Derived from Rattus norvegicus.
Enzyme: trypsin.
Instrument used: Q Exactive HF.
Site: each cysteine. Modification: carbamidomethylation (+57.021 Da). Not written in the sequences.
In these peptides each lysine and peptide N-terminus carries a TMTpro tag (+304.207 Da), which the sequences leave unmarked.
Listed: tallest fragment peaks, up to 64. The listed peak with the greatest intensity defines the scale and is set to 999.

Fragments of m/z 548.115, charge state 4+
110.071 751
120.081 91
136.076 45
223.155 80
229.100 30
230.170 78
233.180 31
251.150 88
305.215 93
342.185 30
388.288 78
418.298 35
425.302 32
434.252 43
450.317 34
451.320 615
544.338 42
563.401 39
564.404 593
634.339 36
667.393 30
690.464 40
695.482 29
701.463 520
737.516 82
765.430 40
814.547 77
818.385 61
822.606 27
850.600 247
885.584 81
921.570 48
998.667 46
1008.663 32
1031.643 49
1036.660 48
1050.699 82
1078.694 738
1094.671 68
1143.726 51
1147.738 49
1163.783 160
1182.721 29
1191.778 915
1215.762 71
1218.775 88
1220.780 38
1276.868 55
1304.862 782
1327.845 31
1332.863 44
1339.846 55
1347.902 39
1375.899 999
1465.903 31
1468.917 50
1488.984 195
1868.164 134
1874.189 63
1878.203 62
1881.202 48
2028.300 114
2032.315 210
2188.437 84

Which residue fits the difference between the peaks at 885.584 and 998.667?
The spacing comes out at 113.083. That corresponds to leucine or isoleucine (L/I), residue mass 113.084.

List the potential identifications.
KLPMILALHLK
How sure: 99%

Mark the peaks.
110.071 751 H immonium
120.081 91 none
136.076 45 none
223.155 80 int(LH-28)
229.100 30 int(PM)
230.170 78 none
233.180 31 none
251.150 88 int(LH)
305.215 93 whole tag
342.185 30 int(LPM)
388.288 78 none
418.298 35 none
425.302 32 none
434.252 43 none
450.317 34 none
451.320 615 y1
544.338 42 none
563.401 39 none
564.404 593 y2
634.339 36 none
667.393 30 none
690.464 40 none
695.482 29 none
701.463 520 y3
737.516 82 b1
765.430 40 none
814.547 77 y4
818.385 61 none
822.606 27 a2
850.600 247 b2
885.584 81 y5
921.570 48 none
998.667 46 y6
1008.663 32 none
1031.643 49 none
1036.660 48 none
1050.699 82 a4
1078.694 738 b4
1094.671 68 none
1143.726 51 none
1147.738 49 none
1163.783 160 a5
1182.721 29 none
1191.778 915 b5
1215.762 71 none
1218.775 88 none
1220.780 38 none
1276.868 55 a6
1304.862 782 b6
1327.845 31 none
1332.863 44 none
1339.846 55 y9
1347.902 39 a7
1375.899 999 b7
1465.903 31 none
1468.917 50 none
1488.984 195 b8
1868.164 134 none
1874.189 63 none
1878.203 62 none
1881.202 48 none
2028.300 114 none
2032.315 210 none
2188.437 84 none

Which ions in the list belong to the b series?
b1, b2, b4, b5, b6, b7 and b8.

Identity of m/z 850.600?
Ion b2 is the peak at m/z 850.600: the first 2 residues (KL), charge 1+.